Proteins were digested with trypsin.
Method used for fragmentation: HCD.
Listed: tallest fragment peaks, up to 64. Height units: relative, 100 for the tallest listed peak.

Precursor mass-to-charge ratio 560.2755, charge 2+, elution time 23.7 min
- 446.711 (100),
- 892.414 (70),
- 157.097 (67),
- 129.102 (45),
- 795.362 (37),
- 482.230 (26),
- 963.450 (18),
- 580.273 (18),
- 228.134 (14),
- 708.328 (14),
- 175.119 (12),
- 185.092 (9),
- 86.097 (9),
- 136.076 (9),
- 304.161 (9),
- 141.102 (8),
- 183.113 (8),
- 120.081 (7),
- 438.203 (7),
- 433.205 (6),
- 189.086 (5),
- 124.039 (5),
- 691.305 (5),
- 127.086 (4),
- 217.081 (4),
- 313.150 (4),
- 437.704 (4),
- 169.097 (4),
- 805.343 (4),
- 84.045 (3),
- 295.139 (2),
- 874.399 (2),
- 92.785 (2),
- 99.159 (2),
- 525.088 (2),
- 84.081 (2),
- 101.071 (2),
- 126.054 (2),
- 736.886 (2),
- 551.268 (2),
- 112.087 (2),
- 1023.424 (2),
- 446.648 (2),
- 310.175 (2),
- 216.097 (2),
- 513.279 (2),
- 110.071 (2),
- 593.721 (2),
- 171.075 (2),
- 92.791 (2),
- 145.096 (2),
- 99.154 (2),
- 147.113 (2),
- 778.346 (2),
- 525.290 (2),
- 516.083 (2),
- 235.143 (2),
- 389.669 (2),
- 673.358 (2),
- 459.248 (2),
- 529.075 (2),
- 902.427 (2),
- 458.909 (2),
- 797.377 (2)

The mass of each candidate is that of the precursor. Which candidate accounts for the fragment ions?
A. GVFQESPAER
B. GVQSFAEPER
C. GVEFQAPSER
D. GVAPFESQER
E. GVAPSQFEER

Final answer: E, GVAPSQFEER. Matched b and y ion counts: 5 for A, 5 for B, 6 for C, 9 for D and 12 for E.

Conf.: 0.99
Annotation: 175.119 (y1); 304.161 (y2); 433.205 (y3); 580.273 (y4); 708.328 (y5); 795.362 (y6); 892.414 (y7); 446.711 (y7^2); 963.450 (y8); 482.230 (y8^2); 157.097 (b2); 228.134 (b3); 691.305 (y5-17); 389.669 (y6-17^2); 874.399 (y7-18); 437.704 (y7-18^2); 129.102 (a2); 551.268 (prec-18^2); 141.102 (internal-AP-28); 169.097 (internal-AP); 185.092 (internal-PS); 216.097 (internal-SQ); 295.139 (internal-PSQ-18); 313.150 (internal-PSQ); 84.045 (imm. E-18); 101.071 (imm. Q); 112.087 (imm. R-17); 120.081 (imm. F)